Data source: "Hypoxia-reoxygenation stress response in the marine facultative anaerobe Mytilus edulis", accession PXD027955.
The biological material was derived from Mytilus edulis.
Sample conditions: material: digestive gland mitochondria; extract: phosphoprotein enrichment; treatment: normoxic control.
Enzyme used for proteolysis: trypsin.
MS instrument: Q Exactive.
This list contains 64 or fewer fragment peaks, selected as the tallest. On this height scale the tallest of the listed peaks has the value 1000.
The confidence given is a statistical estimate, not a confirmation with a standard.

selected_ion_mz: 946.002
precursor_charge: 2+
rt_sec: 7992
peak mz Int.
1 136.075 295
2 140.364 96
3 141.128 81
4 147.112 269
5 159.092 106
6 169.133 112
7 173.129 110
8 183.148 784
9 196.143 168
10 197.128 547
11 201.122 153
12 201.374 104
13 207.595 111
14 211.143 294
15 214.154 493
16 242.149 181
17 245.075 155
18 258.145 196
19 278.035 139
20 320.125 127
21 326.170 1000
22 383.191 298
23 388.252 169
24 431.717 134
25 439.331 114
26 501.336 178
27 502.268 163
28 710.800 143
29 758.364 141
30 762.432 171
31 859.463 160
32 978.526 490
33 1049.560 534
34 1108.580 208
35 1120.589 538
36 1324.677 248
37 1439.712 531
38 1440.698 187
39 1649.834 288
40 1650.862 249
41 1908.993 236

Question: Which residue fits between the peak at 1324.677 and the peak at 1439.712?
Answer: Between the peaks lies a gap of 115.035, matching aspartate (D), for which the residue mass is 115.027.

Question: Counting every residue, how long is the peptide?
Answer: Peptide length = 17 residues.

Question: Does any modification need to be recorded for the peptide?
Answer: None.

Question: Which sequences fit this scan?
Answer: QLPIDGFAATDFNLIQK
Confidence: 0.99
Other candidates: none

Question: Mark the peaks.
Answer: 147.112 y1; 388.252 y3; 501.336 y4; 978.526 y8; 1049.560 y9; 1120.589 y10; 1324.677 y12; 1439.712 y13; 1649.834 y15; 242.149 b2; 258.145 y2-NH3; 859.463 y7-H2O; 214.154 a2; 326.170 PID internal; 383.191 PIDG internal

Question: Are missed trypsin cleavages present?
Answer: None were missed.

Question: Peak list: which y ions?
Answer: y1, y3, y4, y8, y9, y10, y12, y13 and y15.